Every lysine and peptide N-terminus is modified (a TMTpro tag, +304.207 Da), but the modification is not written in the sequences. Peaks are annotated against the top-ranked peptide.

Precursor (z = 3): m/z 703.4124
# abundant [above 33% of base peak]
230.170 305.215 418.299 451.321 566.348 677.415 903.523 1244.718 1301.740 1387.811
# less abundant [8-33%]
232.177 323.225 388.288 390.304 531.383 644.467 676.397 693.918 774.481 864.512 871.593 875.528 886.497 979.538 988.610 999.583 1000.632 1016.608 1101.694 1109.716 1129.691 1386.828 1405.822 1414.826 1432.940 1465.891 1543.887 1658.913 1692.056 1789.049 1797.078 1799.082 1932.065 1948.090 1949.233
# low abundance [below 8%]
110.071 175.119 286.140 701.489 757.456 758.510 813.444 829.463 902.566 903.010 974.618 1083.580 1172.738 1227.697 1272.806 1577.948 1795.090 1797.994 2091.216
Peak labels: int LDG at 286.140; whole tag at 305.215; b3(2+) at 323.225; a1 at 390.304; b1 at 418.299; y1 at 451.321; y2 at 566.348; y3-H2O at 676.397; b4-NH3 at 757.456; b4 at 774.481; b12(2+) at 829.463; y5 at 864.512; a5 at 875.528; b5-NH3 at 886.497; b5 at 903.523; y6 at 979.538; a6 at 988.610; b6-NH3 at 999.583; b6 at 1016.608; a7 at 1101.694; b7 at 1129.691; b8-NH3 at 1227.697; b8 at 1244.718; b9 at 1301.740; a10 at 1386.828; b10 at 1414.826
Likeliest peptide: IRAEELLDGIQDK
Confidence: confident, 99%
PTMs: only the fixed ones
Chemical formula: C80[13C]14H160N20[15N]4O29
Share of listed intensity explained: 56%
Bonds covered: 11 of 12
Organism: Mus musculus
Order taken from the database: R2-A3

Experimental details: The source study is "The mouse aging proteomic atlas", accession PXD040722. The sample comes from Mus musculus. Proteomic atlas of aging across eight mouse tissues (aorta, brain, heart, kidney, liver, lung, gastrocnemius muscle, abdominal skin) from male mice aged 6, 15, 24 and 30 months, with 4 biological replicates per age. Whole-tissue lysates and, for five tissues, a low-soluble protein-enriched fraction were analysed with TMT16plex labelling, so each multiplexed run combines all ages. Conditions of this sample: strain: C57BL/6J; genotype: wild type; mixed in run: ages 6, 15, 24 and 30 months. Enzyme used for proteolysis: trypsin. Instrument of acquisition: Orbitrap Fusion Lumos.